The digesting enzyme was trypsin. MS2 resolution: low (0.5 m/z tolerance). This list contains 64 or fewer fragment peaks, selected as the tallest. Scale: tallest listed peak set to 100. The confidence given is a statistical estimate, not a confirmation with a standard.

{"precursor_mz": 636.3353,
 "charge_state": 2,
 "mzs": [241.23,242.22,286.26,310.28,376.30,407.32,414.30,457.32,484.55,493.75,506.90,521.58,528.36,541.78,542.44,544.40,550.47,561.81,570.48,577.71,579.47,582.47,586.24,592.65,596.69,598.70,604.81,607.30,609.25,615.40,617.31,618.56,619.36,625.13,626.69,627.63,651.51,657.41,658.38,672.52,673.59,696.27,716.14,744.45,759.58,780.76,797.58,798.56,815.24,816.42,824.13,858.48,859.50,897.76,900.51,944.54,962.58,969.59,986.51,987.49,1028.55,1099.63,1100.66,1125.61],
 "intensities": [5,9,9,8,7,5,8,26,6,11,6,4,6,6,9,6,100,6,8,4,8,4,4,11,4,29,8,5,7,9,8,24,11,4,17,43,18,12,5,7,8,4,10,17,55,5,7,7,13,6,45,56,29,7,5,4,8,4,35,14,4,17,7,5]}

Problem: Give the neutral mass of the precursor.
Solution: By the relation M = (m/z − 1.00728) × 2, M is 1270.656 Da.

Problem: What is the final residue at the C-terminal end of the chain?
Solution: Lysine, symbol K.

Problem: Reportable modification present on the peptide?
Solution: No, there is none to report.

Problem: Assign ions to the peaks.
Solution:
mz,ion
310.28,y2 +YK
457.32,y3 +F
570.48,y4 +I
657.41,y5 +S
744.45,y6 +S
858.48,y7 +N
986.51,y8 +Q
493.75,y8^2
1099.63,y9 +L
550.47,y9^2
286.26,b3 +TAL
414.30,b4 +Q
528.36,b5 +N
615.40,b6 +S
962.58,b9 +SIF
1125.61,b10 +Y
969.59,y8-NH3
797.58,b8-H2O
944.54,b9-H2O
627.63,prec-H2O^2
658.38,y5 M+1
859.50,y7 M+1
987.49,y8 M+1
1100.66,y9 M+1

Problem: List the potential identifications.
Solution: TALQNSSIFYK
Reliability: very strong

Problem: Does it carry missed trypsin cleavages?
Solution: Count: 0.

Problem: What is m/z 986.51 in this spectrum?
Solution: m/z 986.51 = y8; the last 8 residues (QNSSIFYK), charge 1+.

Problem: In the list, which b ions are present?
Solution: b3, b4, b5, b6, b9 and b10.